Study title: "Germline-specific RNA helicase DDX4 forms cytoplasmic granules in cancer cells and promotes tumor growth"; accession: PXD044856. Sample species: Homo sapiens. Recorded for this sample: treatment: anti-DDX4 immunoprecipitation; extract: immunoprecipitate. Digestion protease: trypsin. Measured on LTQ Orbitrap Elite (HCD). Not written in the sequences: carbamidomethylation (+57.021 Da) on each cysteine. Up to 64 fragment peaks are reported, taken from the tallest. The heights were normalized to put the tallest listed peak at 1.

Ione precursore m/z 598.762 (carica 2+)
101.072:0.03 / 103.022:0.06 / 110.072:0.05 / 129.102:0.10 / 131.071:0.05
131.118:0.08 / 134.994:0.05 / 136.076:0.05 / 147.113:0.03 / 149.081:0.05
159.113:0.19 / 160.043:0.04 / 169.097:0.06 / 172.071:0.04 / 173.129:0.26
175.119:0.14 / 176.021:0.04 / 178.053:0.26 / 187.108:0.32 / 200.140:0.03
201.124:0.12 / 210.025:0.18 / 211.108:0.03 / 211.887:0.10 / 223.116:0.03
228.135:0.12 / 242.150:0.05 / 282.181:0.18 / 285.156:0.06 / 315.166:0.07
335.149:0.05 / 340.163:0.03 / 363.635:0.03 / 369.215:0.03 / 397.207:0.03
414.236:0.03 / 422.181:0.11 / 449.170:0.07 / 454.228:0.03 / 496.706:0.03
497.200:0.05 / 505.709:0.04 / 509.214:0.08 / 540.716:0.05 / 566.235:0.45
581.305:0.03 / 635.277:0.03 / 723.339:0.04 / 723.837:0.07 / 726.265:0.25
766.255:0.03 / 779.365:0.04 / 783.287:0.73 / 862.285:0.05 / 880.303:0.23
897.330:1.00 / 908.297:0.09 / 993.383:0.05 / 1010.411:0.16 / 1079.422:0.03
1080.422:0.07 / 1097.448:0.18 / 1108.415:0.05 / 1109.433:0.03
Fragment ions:
175.119,y1
335.149,y2
422.181,y3
509.214,y4
566.235,y5
726.265,y6
363.635,y6(2+)
783.287,y7
897.330,y8
449.170,y8(2+)
1010.411,y9
505.709,y9(2+)
1097.448,y10
187.108,b2
414.236,b4
766.255,y7-NH3
880.303,y8-NH3
993.383,y9-NH3
496.706,y9-H2O(2+)
497.200,y9-NH3(2+)
1080.422,y10-NH3
540.716,y10-NH3(2+)
169.097,b2-H2O
282.181,b3-H2O
397.207,b4-NH3
454.228,b5-NH3
159.113,a2
172.071,internal-NG
173.129,internal-SI-CO
200.140,internal-IN-CO
201.124,internal-SI
228.135,internal-IN
285.156,internal-ING
315.166,internal-SIN
Peptide: VSINGCGSSCR, 99%
Chemical formula: C44H77N17O18S2; Matched intensity: 75%; Bond coverage: 10 of 10; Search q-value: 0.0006; Taxon: Homo sapiens; Observed mass: 1195.509 Da; Stretches of unproven order: none